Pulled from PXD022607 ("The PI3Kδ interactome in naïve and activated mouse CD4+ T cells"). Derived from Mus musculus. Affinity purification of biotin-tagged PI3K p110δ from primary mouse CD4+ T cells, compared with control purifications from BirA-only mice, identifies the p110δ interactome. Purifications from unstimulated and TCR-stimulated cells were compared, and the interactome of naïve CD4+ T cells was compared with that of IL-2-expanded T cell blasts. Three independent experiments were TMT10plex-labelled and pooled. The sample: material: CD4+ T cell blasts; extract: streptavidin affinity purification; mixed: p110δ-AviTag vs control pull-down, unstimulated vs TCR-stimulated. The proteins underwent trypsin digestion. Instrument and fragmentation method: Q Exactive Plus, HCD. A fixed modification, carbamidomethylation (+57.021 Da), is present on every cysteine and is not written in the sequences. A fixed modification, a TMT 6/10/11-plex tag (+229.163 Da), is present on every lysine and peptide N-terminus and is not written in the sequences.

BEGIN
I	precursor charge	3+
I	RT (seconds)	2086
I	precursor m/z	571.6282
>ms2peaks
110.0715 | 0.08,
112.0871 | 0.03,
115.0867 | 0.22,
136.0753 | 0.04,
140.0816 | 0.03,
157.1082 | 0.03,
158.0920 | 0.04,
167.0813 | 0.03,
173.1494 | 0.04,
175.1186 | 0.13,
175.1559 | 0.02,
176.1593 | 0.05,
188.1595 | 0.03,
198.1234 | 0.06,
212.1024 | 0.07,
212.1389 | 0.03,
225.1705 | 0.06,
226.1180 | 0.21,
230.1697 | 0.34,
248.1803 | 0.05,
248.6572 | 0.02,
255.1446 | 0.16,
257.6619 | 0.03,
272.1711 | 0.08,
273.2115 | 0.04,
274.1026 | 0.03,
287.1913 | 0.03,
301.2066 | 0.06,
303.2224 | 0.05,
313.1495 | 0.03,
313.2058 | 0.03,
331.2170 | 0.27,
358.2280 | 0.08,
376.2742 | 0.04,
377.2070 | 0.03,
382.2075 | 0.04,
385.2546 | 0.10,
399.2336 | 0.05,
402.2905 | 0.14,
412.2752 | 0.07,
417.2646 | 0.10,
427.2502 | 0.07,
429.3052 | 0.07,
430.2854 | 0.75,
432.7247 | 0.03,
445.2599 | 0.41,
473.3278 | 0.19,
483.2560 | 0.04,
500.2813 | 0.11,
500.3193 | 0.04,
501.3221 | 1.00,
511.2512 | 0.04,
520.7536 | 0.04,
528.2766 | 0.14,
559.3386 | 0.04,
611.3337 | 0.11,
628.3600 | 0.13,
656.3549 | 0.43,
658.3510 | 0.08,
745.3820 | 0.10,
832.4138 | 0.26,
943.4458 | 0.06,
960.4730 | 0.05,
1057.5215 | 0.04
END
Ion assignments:
m/z 175.12: y1 +R
m/z 272.17: y2 +P
m/z 385.25: y3 +L
m/z 658.35: y6 +SGE
m/z 745.38: y7 +S
m/z 832.41: y8 +S
m/z 960.47: y9 +Q
m/z 1057.52: y10 +P
m/z 301.21: b1 +A
m/z 358.23: b2 +G
m/z 445.26: b3 +S
m/z 656.35: b5 +PN
m/z 157.11: y1-H2O
m/z 158.09: y1-NH3
m/z 255.14: y2-NH3
m/z 943.45: y9-NH3
m/z 520.75: y10-NH3 2+
m/z 427.25: b3-H2O
m/z 273.21: a1
m/z 417.26: a3
m/z 628.36: a5
m/z 274.10: SGE internal
m/z 313.15: PQS internal
m/z 112.09: Imm-R-NH3
m/z 230.17: cleaved tag
Possible peptides:
1. AGSPNPQSSSGELPR (0.99)
Mods: only the fixed ones; Formula: C68[13C]4H118N21[15N]O26; Monoisotopic mass: 1711.8692 Da; Error: -3.8 ppm; Intensity explained: 40%; Cleavages seen: 11 of 14; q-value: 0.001; Protein's organism: Mus musculus; Observed mass: 1711.863 Da